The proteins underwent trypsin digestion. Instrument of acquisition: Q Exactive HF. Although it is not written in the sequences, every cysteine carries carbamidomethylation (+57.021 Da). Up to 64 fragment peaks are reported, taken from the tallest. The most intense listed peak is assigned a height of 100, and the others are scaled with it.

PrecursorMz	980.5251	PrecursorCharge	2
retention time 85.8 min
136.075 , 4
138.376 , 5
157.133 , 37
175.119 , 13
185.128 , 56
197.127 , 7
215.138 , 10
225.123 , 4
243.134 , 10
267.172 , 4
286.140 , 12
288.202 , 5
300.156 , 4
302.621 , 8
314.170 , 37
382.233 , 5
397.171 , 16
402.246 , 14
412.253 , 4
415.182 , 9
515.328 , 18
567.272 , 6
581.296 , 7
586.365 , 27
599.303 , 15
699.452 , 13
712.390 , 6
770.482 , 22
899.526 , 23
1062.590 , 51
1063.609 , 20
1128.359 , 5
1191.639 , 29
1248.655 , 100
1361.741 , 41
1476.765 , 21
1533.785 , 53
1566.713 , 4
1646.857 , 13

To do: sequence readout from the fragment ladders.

The 2+ precursor at m/z 980.5251 corresponds to a neutral mass of 1959.036 Da.

Start at 19.018 (water plus a proton) and follow the y series from the C-terminus:
y1 175.119: +156.101 = R
y2 288.202: +113.083 = L/I
y3 402.246: +114.044 = N
y4 515.328: +113.082 = L/I
y5 586.365: +71.037 = A
y6 699.452: +113.087 = L/I
y7 770.482: +71.030 = A
y8 899.526: +129.044 = E
y9 1062.590: +163.064 = Y
y10 1191.639: +129.049 = E
y11 1248.655: +57.016 = G
y12 1361.741: +113.086 = L/I
y13 1476.765: +115.024 = D
y14 1533.785: +57.020 = G
y15 1646.857: +113.072 = L/I
The last y ion falls 313.19 short of MH+, which corresponds to an open gap

We read the b series from the N-terminus, starting from a proton (1.007):
b2 185.128: +184.121 = tentatively A + L/I, order unknown
b3 314.170: +129.042 = E
b ion 599.303: +285.133 = tentatively E + R, or V + W, order unknown
b ion 712.390: +113.087 = L/I

Partial sequence: (184.121 Da)ELGDLGEYEALALNLR. Any L could be I.

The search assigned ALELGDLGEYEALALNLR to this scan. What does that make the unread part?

AL weighs 184.121, for the gap of 184.121.
The peptide's calculated mass is 1959.031 Da.

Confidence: 0.99
Assigned peaks: {"immonium Y": 136.075, "a2": 157.133, "y1": 175.119, "b2": 185.128, "internal LE-CO": 215.138, "internal LE-H2O": 225.123, "internal LE": 243.134, "internal LGD": 286.140, "y2": 288.202, "internal ELG": 300.156, "b3": 314.170, "y3": 402.246, "internal LALN": 412.253, "internal ELGD": 415.182, "y4": 515.328, "b6-H2O": 581.296, "y5": 586.365, "b6": 599.303, "y6": 699.452, "b7": 712.390, "y7": 770.482, "y8": 899.526, "y9": 1062.590, "y10": 1191.639, "y11": 1248.655, "y12": 1361.741, "y13": 1476.765, "y14": 1533.785, "y15": 1646.857}